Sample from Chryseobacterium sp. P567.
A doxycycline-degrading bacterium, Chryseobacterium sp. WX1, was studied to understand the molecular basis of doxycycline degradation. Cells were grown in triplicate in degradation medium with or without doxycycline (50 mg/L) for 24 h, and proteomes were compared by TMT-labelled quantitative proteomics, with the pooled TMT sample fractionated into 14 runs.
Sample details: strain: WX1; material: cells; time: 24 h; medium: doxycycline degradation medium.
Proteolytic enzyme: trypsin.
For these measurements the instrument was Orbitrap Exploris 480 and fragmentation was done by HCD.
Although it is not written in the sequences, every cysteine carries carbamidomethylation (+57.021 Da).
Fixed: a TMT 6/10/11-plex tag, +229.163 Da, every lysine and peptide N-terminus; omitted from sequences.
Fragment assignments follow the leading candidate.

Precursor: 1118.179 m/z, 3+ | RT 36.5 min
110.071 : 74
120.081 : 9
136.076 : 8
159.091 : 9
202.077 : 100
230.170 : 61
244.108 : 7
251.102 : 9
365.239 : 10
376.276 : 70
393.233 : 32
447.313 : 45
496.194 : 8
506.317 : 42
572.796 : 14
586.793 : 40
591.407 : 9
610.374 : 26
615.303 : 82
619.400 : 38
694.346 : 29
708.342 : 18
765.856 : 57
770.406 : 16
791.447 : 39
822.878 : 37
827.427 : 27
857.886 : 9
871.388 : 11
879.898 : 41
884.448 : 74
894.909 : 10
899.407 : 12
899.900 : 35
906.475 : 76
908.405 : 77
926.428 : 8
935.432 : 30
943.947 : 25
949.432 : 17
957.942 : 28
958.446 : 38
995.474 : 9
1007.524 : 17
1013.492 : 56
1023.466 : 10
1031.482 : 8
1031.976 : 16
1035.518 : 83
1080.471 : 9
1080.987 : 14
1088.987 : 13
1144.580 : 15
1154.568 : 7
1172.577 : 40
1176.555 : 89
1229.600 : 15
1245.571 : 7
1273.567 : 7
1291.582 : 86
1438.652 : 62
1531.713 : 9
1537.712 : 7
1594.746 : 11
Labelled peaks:
y1 +K 376.276
y2 +A 447.313
y3 +Y 610.374
y4 +C 770.406
y5 +G 827.427
y6 +G 884.448
y7 +E 1013.492
y8 +Y 1176.555
y9 +N(+0.98) 1291.582
y10 +F 1438.652
y11 +V 1537.712
y12 +G 1594.746
b1 +Y 393.233
b2 +L 506.317
b3 +I 619.400
b5 +GD 791.447
b6 +D 906.475
b7 +E 1035.518
b8 +H 1172.577
b8²⁺ 586.793
b9 +G 1229.600
b9²⁺ 615.303
b10²⁺ +W 708.342
b11²⁺ +D 765.856
b12²⁺ +N 822.878
b13²⁺ +N 879.898
b14²⁺ +G 908.405
b15²⁺ +V 957.942
b16²⁺ +F 1031.482
b17²⁺ +N(+0.98) 1088.987
y7-H2O 995.474
y9-H2O 1273.567
b8-H2O 1154.568
b13-NH3²⁺ 871.388
b14-H2O²⁺ 899.407
b14-NH3²⁺ 899.900
b15-NH3²⁺ 949.432
b17-NH3²⁺ 1080.471
a1 365.239
a3 591.407
a7 1007.524
a8 1144.580
internal GW 244.108
internal HGWD 496.194
Imm-H 110.071
Imm-F 120.081
Imm-Y 136.076
Imm-W 159.091
tag ion 230.170
b15²⁺ 13C 958.446
b16²⁺ 13C 1031.976
Sequences that fit:
  YLIGDDEHGWDNNGVFN(+0.98)YEGGCYAK 99%
Mods: deamidation on N17
Theoretical neutral mass: 3351.5185 Da
Matched intensity: 86%
Order not shown by the fragments: G4-D5